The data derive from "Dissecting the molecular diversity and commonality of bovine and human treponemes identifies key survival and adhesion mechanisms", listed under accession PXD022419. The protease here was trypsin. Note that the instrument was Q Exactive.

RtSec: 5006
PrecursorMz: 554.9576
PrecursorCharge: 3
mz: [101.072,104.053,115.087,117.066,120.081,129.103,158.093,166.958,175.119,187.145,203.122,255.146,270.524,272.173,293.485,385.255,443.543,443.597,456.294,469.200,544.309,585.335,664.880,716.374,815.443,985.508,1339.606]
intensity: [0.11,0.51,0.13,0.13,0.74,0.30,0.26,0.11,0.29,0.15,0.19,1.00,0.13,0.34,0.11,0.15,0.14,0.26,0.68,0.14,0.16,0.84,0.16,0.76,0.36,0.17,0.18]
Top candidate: GSQDVFTIVMEALPR - 0.99
Modified residues: none
Formula: C73H119N19O23S
Error: +3.8 ppm
Intensity explained: 74%
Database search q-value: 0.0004
Protein: ABC transporter permease (FUT82_05590, A0A0B7H2G6)
Protein positions: 107-121
Observed mass: 1661.851 Da
Labelled peaks: 101.07 Q immonium | 104.05 M immonium | 117.07 a_2 | 120.08 F immonium | 158.09 y_1-NH3 | 175.12 y_1 | 255.15 y_2-NH3 | 272.17 y_2 | 385.26 y_3 | 456.29 y_4 | 469.20 b_5-H2O | 585.34 y_5 | 716.37 y_6 | 815.44 y_7